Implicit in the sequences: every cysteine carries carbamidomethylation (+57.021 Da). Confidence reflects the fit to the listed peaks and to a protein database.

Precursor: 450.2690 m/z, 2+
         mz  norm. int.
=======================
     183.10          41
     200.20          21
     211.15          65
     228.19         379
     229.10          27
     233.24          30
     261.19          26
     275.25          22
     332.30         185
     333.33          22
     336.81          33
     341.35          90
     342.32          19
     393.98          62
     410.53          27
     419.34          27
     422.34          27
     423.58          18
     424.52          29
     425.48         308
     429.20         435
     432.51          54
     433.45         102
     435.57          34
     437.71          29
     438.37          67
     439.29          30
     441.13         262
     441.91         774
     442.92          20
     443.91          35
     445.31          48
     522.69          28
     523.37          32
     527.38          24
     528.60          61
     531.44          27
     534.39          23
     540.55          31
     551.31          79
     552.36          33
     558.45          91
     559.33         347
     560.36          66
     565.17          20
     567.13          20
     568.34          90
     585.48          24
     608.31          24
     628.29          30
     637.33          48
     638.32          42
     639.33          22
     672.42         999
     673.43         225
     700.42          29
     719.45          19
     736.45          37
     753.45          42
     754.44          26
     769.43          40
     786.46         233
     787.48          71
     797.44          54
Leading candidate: INLNIGQK, probability 0.99
Error: -0.2 ppm
Bond coverage: 7 of 7
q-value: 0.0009
Observed mass: 898.523 Da
Residues the ladder does not order: none
Interpreted peaks:
- a2, 200.20
- b2-NH3, 211.15
- b2, 228.19
- y2, 275.25
- y3, 332.30
- b3, 341.35
- prec-H2O++, 441.13
- y4, 445.31
- b5-NH3, 551.31
- b5-NH3 isotope, 552.36
- y5, 559.33
- y5 isotope, 560.36
- b5, 568.34
- y6, 672.42
- y6 isotope, 673.43
- b7-NH3, 736.45
- b7, 753.45
- b7 isotope, 754.44
- y7-NH3, 769.43
- y7, 786.46
- y7 isotope, 787.48

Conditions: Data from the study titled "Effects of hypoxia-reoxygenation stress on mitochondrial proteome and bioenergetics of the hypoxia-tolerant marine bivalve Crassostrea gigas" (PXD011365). The sample originates from Magallana gigas. Conditions of this sample: material: gill mitochondria; extract: phosphoprotein-enriched mitochondrial proteins. The protease used was trypsin. Expect fragment mass errors of up to 0.5 m/z.